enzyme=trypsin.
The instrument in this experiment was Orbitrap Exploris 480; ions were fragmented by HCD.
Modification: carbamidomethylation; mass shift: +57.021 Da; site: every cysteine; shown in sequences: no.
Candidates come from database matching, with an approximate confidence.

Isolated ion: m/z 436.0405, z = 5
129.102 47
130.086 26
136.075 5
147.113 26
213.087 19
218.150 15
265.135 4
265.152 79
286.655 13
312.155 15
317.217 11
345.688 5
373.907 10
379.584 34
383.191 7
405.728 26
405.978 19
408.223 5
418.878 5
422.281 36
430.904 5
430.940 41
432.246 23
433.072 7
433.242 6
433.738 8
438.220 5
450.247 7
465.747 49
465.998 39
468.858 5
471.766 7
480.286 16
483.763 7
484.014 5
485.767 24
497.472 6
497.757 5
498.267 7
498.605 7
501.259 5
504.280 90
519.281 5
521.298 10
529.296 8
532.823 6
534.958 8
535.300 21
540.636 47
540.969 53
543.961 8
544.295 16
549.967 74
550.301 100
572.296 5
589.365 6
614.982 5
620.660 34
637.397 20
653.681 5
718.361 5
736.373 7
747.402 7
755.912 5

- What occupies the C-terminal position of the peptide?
  Lysine, symbol K.

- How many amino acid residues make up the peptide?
  Length: 19 residues.

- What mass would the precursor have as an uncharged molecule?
  With 1.00728 as the proton mass, (m/z − 1.00728) × 5 = 2175.166 Da.

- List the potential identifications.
    RALCIREAVLGRDHPDVAK: 99%

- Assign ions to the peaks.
  b14^3+ isotope at 550.301, b13^3+ at 504.280, y5^2+ at 265.152, b14^3+ at 549.967, y1-H2O at 129.102, b16^3+ at 620.660, y1 at 147.113, y1-NH3 at 130.086, b8^2+ at 485.767, y4 at 432.246, b9^2+ at 535.300, internal PDV at 312.155, y2 at 218.150, y3 at 317.217, y5 at 529.296, b7^2+ at 450.247, b13-NH3^2+ at 747.402, internal PDVA at 383.191, y9^2+ at 497.757, b4 at 501.259, b17^3+ at 653.681, b13^2+ at 755.912

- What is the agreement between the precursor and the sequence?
  From the calculated m/z, 436.0412, an error of -1.5 ppm follows.

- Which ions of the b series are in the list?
  b4, b7, b8, b9, b13, b14, b16 and b17.

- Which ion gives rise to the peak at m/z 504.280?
  Ion: b13^3+. m/z: 504.280. Corresponds to the first 13 residues (RALCIREAVLGRD), charge 3+.